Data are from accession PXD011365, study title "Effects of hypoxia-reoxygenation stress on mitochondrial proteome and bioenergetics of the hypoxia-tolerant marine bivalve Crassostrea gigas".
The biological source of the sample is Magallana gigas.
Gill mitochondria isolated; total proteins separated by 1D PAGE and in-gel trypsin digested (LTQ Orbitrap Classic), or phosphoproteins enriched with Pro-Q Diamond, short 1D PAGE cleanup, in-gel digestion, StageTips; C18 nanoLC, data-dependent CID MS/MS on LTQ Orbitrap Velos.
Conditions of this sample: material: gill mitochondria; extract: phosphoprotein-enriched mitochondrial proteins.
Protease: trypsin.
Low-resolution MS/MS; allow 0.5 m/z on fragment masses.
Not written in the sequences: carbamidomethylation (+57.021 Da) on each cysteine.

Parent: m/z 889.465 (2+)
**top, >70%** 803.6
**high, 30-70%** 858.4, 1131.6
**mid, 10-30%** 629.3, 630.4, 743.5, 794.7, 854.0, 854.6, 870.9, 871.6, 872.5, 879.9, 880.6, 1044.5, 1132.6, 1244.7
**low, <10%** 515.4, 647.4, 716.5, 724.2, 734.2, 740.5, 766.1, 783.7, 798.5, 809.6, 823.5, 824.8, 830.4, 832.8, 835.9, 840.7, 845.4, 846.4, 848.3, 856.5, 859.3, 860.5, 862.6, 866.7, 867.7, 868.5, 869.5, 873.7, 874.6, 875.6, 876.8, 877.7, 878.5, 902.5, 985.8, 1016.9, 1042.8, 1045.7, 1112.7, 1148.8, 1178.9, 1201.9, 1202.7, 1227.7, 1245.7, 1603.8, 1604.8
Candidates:
1) ATPTYLSWDLDQIVR - good
Modifications: none
Formula: C81H124N20O25
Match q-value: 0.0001
Observed mass: 1776.915 Da
Order not shown by the fragments: P3-Y5, Q12-V14
Ions assigned: {"y4": 515.4, "b6-H2O": 629.3, "y5": 630.4, "b6": 647.4, "b7-H2O": 716.5, "y6": 743.5, "y13-H2O++": 794.7, "y13++": 803.6, "y14++": 854.0, "y7": 858.4, "y7 13C": 859.3, "precursor-H2O++": 880.6, "b8-H2O": 902.5, "y8": 1044.5, "y8 13C": 1045.7, "y9": 1131.6, "y9 13C": 1132.6, "y10-NH3": 1227.7, "y10": 1244.7, "b14": 1603.8, "b14 13C": 1604.8}